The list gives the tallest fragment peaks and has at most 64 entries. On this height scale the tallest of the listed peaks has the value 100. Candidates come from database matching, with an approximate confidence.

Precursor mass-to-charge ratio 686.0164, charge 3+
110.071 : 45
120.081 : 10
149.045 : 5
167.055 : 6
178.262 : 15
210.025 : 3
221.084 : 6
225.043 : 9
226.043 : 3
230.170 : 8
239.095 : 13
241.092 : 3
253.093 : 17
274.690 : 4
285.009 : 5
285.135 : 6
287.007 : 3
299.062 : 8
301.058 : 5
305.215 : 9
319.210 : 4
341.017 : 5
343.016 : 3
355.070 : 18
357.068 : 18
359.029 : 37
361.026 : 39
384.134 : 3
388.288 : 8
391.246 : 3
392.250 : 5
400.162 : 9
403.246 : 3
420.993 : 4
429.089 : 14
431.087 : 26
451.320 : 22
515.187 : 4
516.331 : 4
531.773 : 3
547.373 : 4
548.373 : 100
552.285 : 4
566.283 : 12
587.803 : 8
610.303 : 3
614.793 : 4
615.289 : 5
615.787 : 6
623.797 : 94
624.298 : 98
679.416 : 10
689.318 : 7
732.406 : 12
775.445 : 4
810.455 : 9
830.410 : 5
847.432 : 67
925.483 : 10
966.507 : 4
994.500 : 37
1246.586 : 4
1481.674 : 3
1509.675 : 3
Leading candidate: RVFITDDFHDMMPK(+304.21) 99%
Theoretical neutral mass: 2055.0242 Da | Bond coverage: 10 of 13
Explained peaks: 110.071: H immonium | 120.081: b2-NH3 2+ | 253.093: internal HD | 274.690: y2 2+ | 285.135: internal FH | 305.215: tag ion | 384.134: internal HDM | 400.162: internal DFH | 403.246: b3 | 451.320: y1 | 515.187: internal DDFH | 516.331: b4 | 531.773: y6 2+ | 548.373: y2 | 566.283: b9 2+ | 614.793: b10-H2O 2+ | 615.289: b10-NH3 2+ | 615.787: b10-NH3 2+ M+1 | 623.797: b10 2+ | 624.298: b10 2+ M+1 | 679.416: y3 | 689.318: b11 2+ | 732.406: b6 | 810.455: y4 | 830.410: b7-NH3 | 847.432: b7 | 925.483: y5 | 966.507: a8 | 994.500: b8 | 1246.586: b10

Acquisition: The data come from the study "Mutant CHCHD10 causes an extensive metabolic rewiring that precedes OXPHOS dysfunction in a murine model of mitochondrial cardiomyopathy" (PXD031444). Source organism: Mus musculus. Sample details: material: heart. Protein cleavage by trypsin. Acquisition details: instrument Orbitrap Fusion Lumos, fragmentation HCD.